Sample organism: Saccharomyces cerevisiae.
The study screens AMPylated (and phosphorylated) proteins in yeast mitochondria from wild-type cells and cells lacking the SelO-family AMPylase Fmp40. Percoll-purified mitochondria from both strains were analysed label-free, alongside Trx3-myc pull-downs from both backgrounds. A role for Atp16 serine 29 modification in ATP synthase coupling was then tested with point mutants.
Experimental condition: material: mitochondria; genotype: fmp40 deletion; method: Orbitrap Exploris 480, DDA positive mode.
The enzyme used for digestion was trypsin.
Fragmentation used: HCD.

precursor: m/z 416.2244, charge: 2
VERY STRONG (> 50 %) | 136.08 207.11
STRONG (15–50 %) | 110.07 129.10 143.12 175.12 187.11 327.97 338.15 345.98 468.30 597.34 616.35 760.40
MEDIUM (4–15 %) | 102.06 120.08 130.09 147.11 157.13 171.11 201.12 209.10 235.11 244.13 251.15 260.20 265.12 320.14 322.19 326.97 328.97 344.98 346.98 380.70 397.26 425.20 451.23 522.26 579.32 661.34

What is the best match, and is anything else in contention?
AYEAHLK
Posterior probability: 99%

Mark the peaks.
imm Y at 136.08; a(2) at 207.11; y(5) at 597.34; EAH internal at 338.15; y(1)-H2O at 129.10; imm H at 110.07; y(6) at 760.40; y(4) at 468.30; y(1) at 147.11; y(5)-H2O at 579.32; y(3) at 397.26; b(2) at 235.11; HL internal at 251.15; EAHL internal at 451.23; y(6)++ at 380.70; EAH-H2O internal at 320.14; y(2) at 260.20; AH internal at 209.10; y(1)-NH3 at 130.09; AHL internal at 322.19; imm E at 102.06

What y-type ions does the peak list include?
y1, y2, y3, y4, y5 and y6.

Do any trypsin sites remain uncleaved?
No.

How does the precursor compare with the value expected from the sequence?
Error in ppm: +6.7 (calculated m/z 416.2216).